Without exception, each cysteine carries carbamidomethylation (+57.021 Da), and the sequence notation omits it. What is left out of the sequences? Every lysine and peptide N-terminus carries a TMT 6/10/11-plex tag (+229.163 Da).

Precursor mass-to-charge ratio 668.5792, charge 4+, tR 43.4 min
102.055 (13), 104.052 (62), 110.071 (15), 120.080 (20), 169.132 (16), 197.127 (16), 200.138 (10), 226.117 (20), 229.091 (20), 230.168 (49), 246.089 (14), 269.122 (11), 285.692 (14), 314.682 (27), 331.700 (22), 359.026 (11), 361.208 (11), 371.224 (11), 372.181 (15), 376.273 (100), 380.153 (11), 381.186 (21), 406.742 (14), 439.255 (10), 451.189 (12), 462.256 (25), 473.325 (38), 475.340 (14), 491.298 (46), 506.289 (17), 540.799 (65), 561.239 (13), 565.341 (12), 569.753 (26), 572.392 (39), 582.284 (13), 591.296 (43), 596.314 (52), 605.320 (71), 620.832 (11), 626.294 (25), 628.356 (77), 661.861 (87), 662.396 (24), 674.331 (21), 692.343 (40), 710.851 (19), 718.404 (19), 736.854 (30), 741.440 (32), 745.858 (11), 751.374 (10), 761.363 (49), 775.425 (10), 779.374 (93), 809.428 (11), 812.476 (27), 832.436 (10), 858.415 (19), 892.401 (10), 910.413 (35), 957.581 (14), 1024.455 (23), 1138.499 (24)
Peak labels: 376.273 [y1], 491.298 [y2], 628.356 [y3], 314.682 [y3^2], 741.440 [y4], 371.224 [y4^2], 812.476 [y5], 406.742 [y5^2], 506.289 [y7^2], 710.851 [y10^2], 361.208 [b1], 462.256 [b2], 591.296 [b3], 692.343 [b4], 779.374 [b5], 910.413 [b6], 1024.455 [b7], 1138.499 [b8], 540.799 [y8-H3PO4^2], 605.320 [y9-H3PO4^2], 661.861 [y10-H3PO4^2], 718.404 [y11-H3PO4^2], 775.425 [y12-H3PO4^2], 674.331 [b4-H2O], 761.363 [b5-H2O], 892.401 [b6-H2O], 751.374 [a5], 229.091 [int. NN], 246.089 [int. MN], 102.055 [imm(E)], 104.052 [imm(M)], 110.071 [imm(H)], 230.168 [tag ion]
Peptide call: MTETSMNNLLES[Phospho]AQALHDK
Assignment confidence: 0.99
Close rivals: nothing close
Monoisotopic mass: 2670.2800 Da; Intensity explained: 67%; Source protein: Asialoglycoprotein receptor 1 (asgr1a, F8W3Q0); Residues: 129-147; Stretches of unproven order: L10-S12, A13-Q14

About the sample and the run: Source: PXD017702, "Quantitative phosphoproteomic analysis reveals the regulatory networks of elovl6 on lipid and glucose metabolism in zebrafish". The origin of the sample is Danio rerio. Sample conditions: material: liver; extract: IMAC phosphopeptide enrichment; tmt mix: wild type and elovl6 knockout livers. The proteins were cleaved with trypsin. Peptides were fragmented with HCD and the spectra were recorded on Q Exactive Plus.